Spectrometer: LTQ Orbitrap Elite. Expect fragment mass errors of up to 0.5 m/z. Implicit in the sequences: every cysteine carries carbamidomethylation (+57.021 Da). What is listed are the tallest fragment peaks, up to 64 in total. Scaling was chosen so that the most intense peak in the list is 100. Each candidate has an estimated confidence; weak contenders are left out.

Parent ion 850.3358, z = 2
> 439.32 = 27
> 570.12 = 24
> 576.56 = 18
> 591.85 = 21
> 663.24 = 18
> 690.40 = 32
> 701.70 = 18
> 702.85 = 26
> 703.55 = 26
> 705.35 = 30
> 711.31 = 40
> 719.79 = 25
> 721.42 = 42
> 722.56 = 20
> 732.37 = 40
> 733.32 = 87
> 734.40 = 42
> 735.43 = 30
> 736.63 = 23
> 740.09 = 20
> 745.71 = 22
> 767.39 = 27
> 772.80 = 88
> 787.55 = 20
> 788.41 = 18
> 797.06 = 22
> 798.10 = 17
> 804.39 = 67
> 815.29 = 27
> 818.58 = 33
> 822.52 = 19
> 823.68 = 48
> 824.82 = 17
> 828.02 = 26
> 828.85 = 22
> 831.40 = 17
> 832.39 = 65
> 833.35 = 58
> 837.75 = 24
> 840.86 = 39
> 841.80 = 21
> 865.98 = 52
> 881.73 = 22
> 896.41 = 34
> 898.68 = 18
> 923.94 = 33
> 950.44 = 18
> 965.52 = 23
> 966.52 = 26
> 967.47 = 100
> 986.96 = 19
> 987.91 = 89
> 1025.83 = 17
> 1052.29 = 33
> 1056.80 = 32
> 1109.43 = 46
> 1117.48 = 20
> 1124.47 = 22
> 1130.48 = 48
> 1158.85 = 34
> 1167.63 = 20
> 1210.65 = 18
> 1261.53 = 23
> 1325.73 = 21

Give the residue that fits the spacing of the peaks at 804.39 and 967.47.
The gap equals 163.08 and corresponds to tyrosine (Y), which has a residue mass of 163.06.

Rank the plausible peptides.
* DYCMYYNNNWTR, 0.99

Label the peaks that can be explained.
439.32 b3 | 570.12 b4 | 690.40 y5 | 711.31 y10(2+) | 733.32 b5 | 734.40 b5 iso1 | 804.39 y6 | 840.86 prec-H2O(2+) | 896.41 b6 | 950.44 y7-NH3 | 967.47 y7 | 1124.47 b8 | 1130.48 y8 | 1261.53 y9

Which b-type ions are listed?
b3, b4, b5, b6 and b8.